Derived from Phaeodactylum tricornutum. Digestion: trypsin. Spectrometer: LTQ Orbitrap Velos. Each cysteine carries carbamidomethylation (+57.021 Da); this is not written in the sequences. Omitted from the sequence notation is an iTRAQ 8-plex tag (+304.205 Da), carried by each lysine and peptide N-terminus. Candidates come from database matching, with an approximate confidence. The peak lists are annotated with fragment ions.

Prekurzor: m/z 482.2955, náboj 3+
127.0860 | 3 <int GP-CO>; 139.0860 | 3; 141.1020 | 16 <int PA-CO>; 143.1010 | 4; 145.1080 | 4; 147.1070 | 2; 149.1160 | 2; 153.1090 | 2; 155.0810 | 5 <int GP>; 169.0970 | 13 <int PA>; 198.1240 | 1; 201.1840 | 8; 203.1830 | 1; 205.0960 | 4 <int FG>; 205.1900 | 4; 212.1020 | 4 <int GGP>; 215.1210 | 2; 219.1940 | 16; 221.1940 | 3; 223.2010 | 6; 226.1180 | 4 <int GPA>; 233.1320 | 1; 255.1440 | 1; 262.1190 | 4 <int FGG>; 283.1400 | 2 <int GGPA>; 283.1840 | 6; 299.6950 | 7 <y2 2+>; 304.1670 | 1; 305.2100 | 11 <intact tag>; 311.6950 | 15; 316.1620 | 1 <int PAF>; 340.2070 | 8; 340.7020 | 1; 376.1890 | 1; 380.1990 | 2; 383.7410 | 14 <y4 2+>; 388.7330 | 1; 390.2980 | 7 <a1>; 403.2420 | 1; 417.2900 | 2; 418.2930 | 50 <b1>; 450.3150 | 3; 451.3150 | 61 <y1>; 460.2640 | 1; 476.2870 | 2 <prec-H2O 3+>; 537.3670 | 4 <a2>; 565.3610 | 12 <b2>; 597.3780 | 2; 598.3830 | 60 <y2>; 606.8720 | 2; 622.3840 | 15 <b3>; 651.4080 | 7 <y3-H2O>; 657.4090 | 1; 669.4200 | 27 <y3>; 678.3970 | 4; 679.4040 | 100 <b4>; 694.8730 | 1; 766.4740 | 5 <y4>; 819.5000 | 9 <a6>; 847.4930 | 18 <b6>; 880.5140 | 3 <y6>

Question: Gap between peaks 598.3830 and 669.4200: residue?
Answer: The spacing of 71.0370 matches alanine (A), whose residue mass is 71.0371.

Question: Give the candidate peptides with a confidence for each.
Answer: LFGGPAFK
Assignment confidence: 0.99

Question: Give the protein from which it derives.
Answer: Glutathione reductase (Gsr_2, B7FZC3), residues 341 to 348.

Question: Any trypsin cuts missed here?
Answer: Missed sites: 0.

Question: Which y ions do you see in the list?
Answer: y1, y2, y3, y4 and y6.

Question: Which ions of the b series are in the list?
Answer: b1, b2, b3, b4 and b6.